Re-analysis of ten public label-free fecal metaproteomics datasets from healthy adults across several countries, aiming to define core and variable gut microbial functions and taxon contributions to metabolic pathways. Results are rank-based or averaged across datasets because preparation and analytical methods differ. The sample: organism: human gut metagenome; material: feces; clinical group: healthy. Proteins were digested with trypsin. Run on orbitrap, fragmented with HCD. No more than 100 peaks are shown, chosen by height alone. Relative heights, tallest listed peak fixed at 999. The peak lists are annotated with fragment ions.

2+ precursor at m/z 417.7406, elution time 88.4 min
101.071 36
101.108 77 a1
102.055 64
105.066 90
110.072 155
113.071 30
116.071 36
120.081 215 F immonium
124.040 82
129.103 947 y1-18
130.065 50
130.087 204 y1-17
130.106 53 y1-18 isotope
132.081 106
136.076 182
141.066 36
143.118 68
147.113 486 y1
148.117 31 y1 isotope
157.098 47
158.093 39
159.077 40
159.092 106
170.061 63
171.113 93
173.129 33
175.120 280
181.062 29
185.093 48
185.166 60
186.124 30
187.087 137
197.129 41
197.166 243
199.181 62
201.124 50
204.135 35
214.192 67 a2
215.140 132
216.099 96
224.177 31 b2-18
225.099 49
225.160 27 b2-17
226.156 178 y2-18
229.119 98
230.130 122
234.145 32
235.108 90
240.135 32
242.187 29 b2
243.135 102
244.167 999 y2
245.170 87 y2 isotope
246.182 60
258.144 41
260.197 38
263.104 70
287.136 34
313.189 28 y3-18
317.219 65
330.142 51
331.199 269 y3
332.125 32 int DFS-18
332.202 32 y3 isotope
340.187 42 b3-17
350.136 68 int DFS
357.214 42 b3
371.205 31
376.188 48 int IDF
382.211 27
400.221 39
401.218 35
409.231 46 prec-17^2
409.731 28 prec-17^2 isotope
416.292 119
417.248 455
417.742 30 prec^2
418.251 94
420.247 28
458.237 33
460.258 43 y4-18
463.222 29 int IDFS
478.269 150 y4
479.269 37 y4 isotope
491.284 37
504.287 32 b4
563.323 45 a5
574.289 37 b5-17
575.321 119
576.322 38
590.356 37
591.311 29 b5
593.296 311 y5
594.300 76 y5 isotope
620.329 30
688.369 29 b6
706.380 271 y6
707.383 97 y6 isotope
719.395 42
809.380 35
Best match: KIDFSPK 99%
Mods: none
Monoisotopic mass: 833.4647 Da
Matched intensity: 53%
Observed mass: 833.467 Da